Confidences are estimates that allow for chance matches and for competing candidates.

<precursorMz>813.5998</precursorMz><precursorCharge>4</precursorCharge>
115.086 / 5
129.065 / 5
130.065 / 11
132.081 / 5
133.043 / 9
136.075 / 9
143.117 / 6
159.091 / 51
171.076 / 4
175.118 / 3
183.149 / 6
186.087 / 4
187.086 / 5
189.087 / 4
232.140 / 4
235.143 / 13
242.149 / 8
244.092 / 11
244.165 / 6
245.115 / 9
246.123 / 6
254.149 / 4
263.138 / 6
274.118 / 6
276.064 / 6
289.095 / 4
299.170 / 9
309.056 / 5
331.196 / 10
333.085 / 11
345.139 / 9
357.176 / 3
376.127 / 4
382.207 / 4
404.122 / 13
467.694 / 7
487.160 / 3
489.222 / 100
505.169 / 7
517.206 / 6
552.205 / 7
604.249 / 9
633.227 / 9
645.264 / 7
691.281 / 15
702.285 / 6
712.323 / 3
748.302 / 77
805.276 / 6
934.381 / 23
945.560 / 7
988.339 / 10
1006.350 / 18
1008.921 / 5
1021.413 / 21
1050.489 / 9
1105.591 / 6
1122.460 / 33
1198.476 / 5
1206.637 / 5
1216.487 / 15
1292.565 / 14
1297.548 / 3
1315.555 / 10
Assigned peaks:
b2 129.07
imm C(cam) 133.04
imm W 159.09
int TS-H2O 171.08
y1 175.12
int QG 186.09
int TS 189.09
y2 232.14
int LQ 242.15
b3 244.09
y4++ 245.12
int SW-CO 246.12
int SW 274.12
int C[Carbamidomethyl]D 276.06
int C[Carbamidomethyl]Q 289.10
int LQG 299.17
int C[Carbamidomethyl]DG 333.09
b4 345.14
int DGAL 357.18
int C[Carbamidomethyl]DGA 404.12
y8++ 467.69
b5-H2O 487.16
y4 489.22
b5 505.17
y5 604.25
b6 633.23
y6 691.28
y7 748.30
b8 805.28
y8 934.38
b11-H2O 988.34
b11 1006.35
y9 1021.41
y10 1122.46
b13-H2O 1198.48
b13 1216.49
y12 1292.57
b14-H2O 1297.55
b14 1315.56
Candidate sequences:
  GADTC[Carbamidomethyl]QGDSGGPLVC[Carbamidomethyl]DGALQGITSWGSDPC[Carbamidomethyl]GR - 99%
Mods: carbamidomethylation on C5, carbamidomethylation on C15 and carbamidomethylation on C30
Formula: C130H203N41O51S3
Calculated monoisotopic mass: 3250.3714 Da
Precursor error: -0.4 ppm
Intensity explained: 78%

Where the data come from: The sample comes from Homo sapiens. The digestion used trypsin. MS2 fragmentation method: HCD.